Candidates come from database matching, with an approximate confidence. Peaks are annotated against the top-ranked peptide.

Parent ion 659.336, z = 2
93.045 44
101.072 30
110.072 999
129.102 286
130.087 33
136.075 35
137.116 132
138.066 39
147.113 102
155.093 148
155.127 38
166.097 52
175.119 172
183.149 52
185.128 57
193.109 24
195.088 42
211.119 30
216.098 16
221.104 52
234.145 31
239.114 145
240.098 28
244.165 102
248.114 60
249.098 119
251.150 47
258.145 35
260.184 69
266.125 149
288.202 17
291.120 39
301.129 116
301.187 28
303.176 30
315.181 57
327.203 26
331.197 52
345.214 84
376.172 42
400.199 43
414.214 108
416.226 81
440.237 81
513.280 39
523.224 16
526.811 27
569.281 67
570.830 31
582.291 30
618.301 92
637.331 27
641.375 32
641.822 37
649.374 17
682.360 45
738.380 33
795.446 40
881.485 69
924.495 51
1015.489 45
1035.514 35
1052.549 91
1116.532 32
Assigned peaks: 175.119 [y1], 303.176 [y2], 440.237 [y3], 569.281 [y4], 682.360 [y5], 795.446 [y6], 924.495 [y7], 1052.549 [y8], 266.125 [b2], 523.224 [b4], 1015.489 [b8], 1035.514 [y8-NH3], 582.291 [y9-NH3 2+], 248.114 [b2-H2O], 249.098 [b2-NH3], 376.172 [b3-H2O], 618.301 [b5-H2O], 101.072 [Imm-Q], 110.072 [Imm-H]
Peptide matches:
1) HQQELLEHQR (confidence 99%)
Mods: none
Molecular formula: C55H88N20O18
Calculated monoisotopic mass: 1316.6585 Da
Intensity explained: 45%
Measured neutral mass: 1316.657 Da
Residues whose order the peaks leave open: H1-Q2

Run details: The sample was taken from Homo sapiens. Sample details: material: eutopic endometrial stromal cells; clinical group: control (no endometriosis); method: SILAC spike-in standard, Q Exactive LC-MS/MS. Protease for the digest: trypsin. The experiment used HCD for fragmentation.